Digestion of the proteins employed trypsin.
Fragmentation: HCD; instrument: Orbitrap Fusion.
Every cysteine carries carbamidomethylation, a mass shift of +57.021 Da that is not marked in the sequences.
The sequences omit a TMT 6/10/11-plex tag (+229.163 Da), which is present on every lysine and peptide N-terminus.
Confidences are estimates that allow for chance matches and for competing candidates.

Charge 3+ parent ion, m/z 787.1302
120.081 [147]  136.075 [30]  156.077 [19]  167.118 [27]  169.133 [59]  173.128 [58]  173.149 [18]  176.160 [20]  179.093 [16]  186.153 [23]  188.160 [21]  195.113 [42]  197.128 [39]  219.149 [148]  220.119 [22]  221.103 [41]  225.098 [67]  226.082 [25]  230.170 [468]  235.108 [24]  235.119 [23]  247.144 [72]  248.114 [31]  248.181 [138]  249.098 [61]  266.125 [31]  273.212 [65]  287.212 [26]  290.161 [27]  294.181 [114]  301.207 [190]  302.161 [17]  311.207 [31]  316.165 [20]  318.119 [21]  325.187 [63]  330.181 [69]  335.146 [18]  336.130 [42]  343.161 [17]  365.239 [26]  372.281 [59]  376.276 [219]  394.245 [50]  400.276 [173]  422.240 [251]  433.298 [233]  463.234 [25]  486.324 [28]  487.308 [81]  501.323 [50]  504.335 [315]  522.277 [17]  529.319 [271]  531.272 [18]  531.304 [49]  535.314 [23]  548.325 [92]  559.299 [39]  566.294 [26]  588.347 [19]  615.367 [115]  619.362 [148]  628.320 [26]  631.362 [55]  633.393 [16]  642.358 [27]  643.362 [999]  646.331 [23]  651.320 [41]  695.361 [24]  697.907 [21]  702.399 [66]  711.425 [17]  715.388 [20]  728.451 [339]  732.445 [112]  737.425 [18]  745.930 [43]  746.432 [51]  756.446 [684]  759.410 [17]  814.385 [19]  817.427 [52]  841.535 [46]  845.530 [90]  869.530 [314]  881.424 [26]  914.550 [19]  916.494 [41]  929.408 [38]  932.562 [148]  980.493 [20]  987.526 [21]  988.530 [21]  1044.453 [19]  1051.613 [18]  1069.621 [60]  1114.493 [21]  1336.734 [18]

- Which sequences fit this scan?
  1) AVENLIPPVQHSLLDQK	secure, 99%

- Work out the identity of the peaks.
  376.276 y1, 504.335 y2, 619.362 y3, 732.445 y4, 845.530 y5, 932.562 y6, 1069.621 y7, 535.314 y7²⁺, 745.930 y11²⁺, 301.207 b1, 400.276 b2, 529.319 b3, 643.362 b4, 756.446 b5, 869.530 b6, 486.324 y2-H2O, 487.308 y2-NH3, 914.550 y6-H2O, 1051.613 y7-H2O, 273.212 a1, 372.281 a2, 501.323 a3, 615.367 a4, 728.451 a5, 841.535 a6, 167.118 internal PP-CO, 169.133 internal PV-CO, 195.113 internal PP, 197.128 internal PV, 225.098 internal HS, 266.125 internal QH, 294.181 internal PPV, 325.187 internal PVQ, 343.161 internal VEN, 422.240 internal PPVQ, 559.299 internal PPVQH, 646.331 internal PPVQHS, 230.170 tag ion, 746.432 y11²⁺ isotope

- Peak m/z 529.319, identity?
  m/z 529.319 is due to b3, that is, the first 3 residues (AVE), charge 1+.

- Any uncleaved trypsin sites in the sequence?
  There are none.